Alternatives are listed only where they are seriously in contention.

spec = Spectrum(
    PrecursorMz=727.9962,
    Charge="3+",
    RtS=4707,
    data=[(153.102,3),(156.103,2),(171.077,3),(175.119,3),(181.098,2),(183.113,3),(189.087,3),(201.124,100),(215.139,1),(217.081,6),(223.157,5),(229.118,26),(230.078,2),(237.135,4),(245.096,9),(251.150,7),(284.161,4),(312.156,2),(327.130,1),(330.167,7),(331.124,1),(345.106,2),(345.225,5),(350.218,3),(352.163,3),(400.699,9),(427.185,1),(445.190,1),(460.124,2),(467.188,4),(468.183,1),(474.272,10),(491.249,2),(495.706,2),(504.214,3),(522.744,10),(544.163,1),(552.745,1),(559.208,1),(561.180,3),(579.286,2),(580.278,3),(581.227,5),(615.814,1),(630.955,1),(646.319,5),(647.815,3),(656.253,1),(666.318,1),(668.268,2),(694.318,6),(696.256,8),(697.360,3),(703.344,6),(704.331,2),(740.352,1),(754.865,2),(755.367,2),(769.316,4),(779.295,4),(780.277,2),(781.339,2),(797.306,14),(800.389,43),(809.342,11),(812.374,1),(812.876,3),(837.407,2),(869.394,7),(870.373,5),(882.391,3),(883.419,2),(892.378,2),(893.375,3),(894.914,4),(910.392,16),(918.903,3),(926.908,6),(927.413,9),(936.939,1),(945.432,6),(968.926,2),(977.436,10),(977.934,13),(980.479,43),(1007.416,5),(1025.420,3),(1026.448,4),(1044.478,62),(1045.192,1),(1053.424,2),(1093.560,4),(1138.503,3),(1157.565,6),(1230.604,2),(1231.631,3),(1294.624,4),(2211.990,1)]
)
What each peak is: {"y1 +R": 175.119, "y3 +GL": 345.225, "y4 +E": 474.272, "y6 +GD": 646.319, "y7 +G": 703.344, "y8 +P": 800.389, "y8^2+": 400.699, "y10 +PM[Oxidation]": 1044.478, "y10^2+": 522.744, "y11 +I": 1157.565, "y11^2+": 579.286, "y12 +H": 1294.624, "y12^2+": 647.815, "y14^2+ +DV": 754.865, "y15^2+ +D": 812.374, "y16^2+ +N": 869.394, "y17^2+ +D": 926.908, "y18^2+ +T": 977.436, "b2 +DL": 229.118, "b3 +T": 330.167, "b4 +D": 445.190, "b9": 1025.420, "b10 +I": 1138.503, "y10-CH4SO": 980.479, "y11-CH4SO": 1093.560, "y12-CH4SO^2+": 615.814, "y17-CH4SO^2+": 894.914, "y18-CH4SO^2+": 945.432, "y18-NH3^2+": 968.926, "b3-H2O": 312.156, "b4-H2O": 427.185, "b6-H2O": 656.253, "b9-H2O": 1007.416, "b9-H2O^2+": 504.214, "a2": 201.124, "int TD-CO": 189.087, "int LT": 215.139, "int TD": 217.081, "int HI-CO": 223.157, "int DN": 230.078, "int VH": 237.135, "int PM[Oxidation]": 245.096, "int HI": 251.150, "int PGGD": 327.130, "int TDN": 331.124, "int DND": 345.106, "int VHI": 350.218, "int DVH": 352.163, "int DDVH": 467.188, "y14^2+ iso1": 755.367, "y17^2+ iso1": 927.413, "y18^2+ iso1": 977.934}
Suggested sequence: DLTDNDDVHIPM[Oxidation]PGGDEGLR [99%]
Mods: oxidation on M12
Precursor mass error: +1.1 ppm
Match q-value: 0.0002
Species: Ramazzottius varieornatus
Order not shown by the fragments: D1-L2, D7-V8, P11-M12, G15-D16, G18-L19

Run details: Organisms in this study: Ramazzottius varieornatus and Hypsibius exemplaris. Sample conditions: material: storage cells; treatment: starved 48 h. Digested with trypsin. Spectra from Orbitrap Exploris 480, fragmentation method HCD.